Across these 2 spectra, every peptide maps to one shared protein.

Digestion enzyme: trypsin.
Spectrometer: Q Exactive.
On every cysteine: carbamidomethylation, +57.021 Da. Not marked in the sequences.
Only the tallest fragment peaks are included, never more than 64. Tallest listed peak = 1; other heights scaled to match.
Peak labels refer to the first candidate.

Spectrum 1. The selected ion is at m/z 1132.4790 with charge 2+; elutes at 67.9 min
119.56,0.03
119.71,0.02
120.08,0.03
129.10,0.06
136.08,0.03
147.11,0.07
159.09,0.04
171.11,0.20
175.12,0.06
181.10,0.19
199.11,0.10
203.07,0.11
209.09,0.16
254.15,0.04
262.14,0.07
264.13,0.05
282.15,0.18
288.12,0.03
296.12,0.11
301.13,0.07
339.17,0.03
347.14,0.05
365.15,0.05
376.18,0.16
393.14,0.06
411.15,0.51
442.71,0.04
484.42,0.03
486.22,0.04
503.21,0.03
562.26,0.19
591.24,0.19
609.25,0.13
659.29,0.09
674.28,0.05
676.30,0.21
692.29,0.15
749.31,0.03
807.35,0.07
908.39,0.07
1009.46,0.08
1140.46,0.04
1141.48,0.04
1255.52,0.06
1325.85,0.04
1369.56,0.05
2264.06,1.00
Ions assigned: 147.11 y1, 262.14 y2, 376.18 y3, 562.26 y4, 676.30 y5, 807.35 y6, 908.39 y7, 209.09 b2, 296.12 b3, 411.15 b4, 609.25 b6, 1009.46 b10, 1255.52 b12, 129.10 y1-H2O, 393.14 b4-H2O, 591.24 b6-H2O, 692.29 b7-H2O, 749.31 b8-H2O, 181.10 a2, 171.11 internal PT-CO, 199.11 internal PT, 203.07 internal SD, 301.13 internal NW, 347.14 internal TMN, 486.22 internal PTTGE, 159.09 imm(W)
Shortlist: {"[Gln->pyro-Glu]-QPSDPTTGEIDMTTMNWNDK": "confident, 99%"}

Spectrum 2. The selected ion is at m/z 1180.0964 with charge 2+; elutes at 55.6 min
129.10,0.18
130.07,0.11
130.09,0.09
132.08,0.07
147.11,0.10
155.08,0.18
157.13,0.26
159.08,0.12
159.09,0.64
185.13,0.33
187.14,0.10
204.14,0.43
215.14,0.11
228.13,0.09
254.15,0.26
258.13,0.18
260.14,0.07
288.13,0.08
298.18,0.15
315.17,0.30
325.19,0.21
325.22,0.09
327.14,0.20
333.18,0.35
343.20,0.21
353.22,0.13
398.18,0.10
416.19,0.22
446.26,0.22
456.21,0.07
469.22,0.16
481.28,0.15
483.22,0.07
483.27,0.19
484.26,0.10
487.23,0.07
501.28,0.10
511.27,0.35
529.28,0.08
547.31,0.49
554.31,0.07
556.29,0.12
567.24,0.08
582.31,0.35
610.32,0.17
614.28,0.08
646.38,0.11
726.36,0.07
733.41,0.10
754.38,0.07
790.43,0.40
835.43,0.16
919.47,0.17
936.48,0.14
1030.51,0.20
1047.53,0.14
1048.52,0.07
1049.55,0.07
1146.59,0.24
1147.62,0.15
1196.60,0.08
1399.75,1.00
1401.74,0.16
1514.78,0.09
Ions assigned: 147.11 y1, 204.14 y2, 333.18 y3, 446.26 y4, 547.31 y5, 646.38 y6, 733.41 y7, 790.43 y8, 919.47 y9, 1047.53 y10, 1146.59 y11, 1399.75 y14, 1514.78 y15, 185.13 b2, 343.20 b4, 529.28 b5, 129.10 y1-H2O, 130.09 y1-NH3, 315.17 y3-H2O, 1030.51 y10-NH3, 325.19 b4-H2O, 511.27 b5-H2O, 582.31 b6-H2O, 726.36 b8-H2O, 157.13 a2, 501.28 a5, 155.08 internal PG, 159.08 internal GT, 187.14 internal TI-CO, 215.14 internal TI, 228.13 internal VQ, 254.15 internal PGV, 260.14 internal TW-CO, 288.13 internal TW, 353.22 internal PGVV, 416.19 internal GTWA, 481.28 internal PGVVQ, 610.32 internal PGVVQE, 159.09 imm(W)
Shortlist: {"ALGTWAGSTDPGVVQEGSVTIEGK": "confident, 99%"}

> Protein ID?
Glucose/galactose-binding lipoprotein (HMPREF9195_01199, A0AA87NS62, Treponema medium).

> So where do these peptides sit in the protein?
QPSDPTTGEIDMTTMNWNDK (46-65), ALGTWAGSTDPGVVQEGSVTIEGK (127-150).

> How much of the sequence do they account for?
Together they cover 44 out of 403 residues (11%).